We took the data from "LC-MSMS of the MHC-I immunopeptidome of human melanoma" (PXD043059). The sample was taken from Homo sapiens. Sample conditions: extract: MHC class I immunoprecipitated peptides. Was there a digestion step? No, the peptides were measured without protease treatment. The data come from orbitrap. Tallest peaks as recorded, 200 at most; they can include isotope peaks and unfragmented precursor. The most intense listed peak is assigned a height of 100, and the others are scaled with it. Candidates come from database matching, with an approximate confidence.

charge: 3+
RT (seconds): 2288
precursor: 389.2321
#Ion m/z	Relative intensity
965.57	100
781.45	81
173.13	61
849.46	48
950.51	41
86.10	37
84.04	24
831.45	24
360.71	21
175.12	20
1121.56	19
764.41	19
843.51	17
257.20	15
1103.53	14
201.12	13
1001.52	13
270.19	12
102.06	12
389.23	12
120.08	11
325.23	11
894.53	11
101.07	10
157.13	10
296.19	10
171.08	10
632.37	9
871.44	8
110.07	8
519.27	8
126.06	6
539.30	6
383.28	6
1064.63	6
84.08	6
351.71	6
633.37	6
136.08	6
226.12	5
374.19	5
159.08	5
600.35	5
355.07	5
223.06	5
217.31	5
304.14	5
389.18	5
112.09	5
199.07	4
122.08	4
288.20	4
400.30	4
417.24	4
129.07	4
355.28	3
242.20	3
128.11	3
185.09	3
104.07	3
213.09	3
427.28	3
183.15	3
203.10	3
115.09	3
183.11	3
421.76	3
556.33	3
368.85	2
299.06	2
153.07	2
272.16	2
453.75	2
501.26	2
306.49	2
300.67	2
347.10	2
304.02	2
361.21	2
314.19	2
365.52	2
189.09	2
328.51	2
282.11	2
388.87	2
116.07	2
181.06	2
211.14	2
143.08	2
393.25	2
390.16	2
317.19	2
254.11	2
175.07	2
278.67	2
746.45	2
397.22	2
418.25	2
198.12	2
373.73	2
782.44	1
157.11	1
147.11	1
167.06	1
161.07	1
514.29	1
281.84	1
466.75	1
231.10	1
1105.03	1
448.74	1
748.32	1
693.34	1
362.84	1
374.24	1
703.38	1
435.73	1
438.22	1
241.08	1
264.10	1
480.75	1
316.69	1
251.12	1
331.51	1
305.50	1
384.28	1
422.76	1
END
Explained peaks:
175.12	y1
556.33	y4
278.67	y4²⁺
781.45	y6
894.53	y7
965.57	y8
1064.63	y9
201.12	b2
272.16	b3
157.11	y1-H2O
539.30	y4-NH3
764.41	y6-NH3
183.11	b2-H2O
173.13	a2
389.23	prec³⁺
183.15	IP-CO internal
198.12	PQ-CO internal
211.14	IP internal
226.12	PQ internal
84.04	immonium Q-NH3
86.10	immonium L/I
101.07	immonium Q
112.09	immonium R-NH3
Match: TVAIPQPRQR
Confidence: 99%
Could also be: none
Modified residues: none | Intensity explained: 45%